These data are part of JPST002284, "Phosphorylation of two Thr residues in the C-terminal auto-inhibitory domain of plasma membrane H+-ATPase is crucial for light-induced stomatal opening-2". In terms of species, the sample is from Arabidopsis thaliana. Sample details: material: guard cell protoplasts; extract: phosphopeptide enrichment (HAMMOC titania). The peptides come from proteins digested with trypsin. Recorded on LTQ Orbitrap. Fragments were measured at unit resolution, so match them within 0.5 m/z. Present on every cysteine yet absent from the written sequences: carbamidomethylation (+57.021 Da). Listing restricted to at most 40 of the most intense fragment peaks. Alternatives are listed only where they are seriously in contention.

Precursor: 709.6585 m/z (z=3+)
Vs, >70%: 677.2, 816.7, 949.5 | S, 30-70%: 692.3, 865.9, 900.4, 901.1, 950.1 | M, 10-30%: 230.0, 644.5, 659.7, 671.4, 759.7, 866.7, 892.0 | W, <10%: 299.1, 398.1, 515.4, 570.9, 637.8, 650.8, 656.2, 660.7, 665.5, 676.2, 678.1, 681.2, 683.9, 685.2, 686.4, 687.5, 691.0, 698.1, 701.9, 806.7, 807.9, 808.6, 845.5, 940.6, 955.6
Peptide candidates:
- TQS[Phospho]VNDDEEALKWAAIEK: probable
Molecular formula: C88H140N23O36P
Monoisotopic mass: 2125.9569 Da
Error: -1.5 ppm
Precursor neutral mass: 2125.954 Da
Order not shown by the fragments: A10-L11, K12-K18
Peaks accounted for: prec-H3PO4+++ at 677.2; y14++ at 816.7; y16++ at 949.5; y16-H3PO4++ at 900.4; y15++ at 865.9; y13++ at 759.7; b2 at 230.0; y11++ at 644.5; y17+++ at 676.2; b4-H3PO4 at 398.1; b3-H3PO4 at 299.1; y12++ at 701.9; y7 at 845.5; y10-H2O++ at 570.9; y9++ at 515.4